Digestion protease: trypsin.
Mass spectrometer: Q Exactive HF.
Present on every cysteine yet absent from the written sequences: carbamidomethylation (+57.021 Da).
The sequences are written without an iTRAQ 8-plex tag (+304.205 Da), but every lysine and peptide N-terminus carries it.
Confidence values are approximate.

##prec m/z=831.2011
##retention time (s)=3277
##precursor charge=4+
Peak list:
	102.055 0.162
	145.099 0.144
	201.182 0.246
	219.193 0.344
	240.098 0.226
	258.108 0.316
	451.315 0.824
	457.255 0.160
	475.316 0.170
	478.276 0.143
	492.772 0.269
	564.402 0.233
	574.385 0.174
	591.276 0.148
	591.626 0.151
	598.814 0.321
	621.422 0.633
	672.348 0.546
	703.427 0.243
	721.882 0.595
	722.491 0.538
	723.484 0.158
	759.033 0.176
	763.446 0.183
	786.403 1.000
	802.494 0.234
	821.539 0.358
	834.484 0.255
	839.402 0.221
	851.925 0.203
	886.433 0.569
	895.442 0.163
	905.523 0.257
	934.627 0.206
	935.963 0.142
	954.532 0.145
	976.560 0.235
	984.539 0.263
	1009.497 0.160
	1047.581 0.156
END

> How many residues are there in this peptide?
It has 25 residues.

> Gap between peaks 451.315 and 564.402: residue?
Between the peaks lies a gap of 113.087, matching leucine or isoleucine (L/I), for which the residue mass is 113.084.

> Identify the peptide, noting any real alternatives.
SAIHAEAPDFVEMSVEQEILVTGIK
How sure: 0.99

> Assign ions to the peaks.
102.055 (imm(E)); 240.098 (int. EQ-H2O); 258.108 (int. EQ); 451.315 (y1); 457.255 (b6 2+); 492.772 (b7 2+); 564.402 (y2); 598.814 (b9 2+); 621.422 (y3); 672.348 (b10 2+); 721.882 (b11 2+); 786.403 (b12 2+); 821.539 (y5); 851.925 (b13 2+); 886.433 (b14-H2O 2+); 895.442 (b14 2+); 934.627 (y6); 935.963 (b15-H2O 2+); 984.539 (b7); 1009.497 (b16 2+)

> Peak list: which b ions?
b6, b7, b9, b10, b11, b12, b13, b14 and b16.

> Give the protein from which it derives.
ATP synthase subunit beta (D2CNK5), residues 161 to 185; it is shared, with other genes numbering 2.

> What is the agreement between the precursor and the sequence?
m/z (calc) = 831.2020; error = -1.0 ppm.

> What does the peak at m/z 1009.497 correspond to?
m/z 1009.497 represents b16 2+, namely the first 16 residues (SAIHAEAPDFVEMSVE), charge 2+.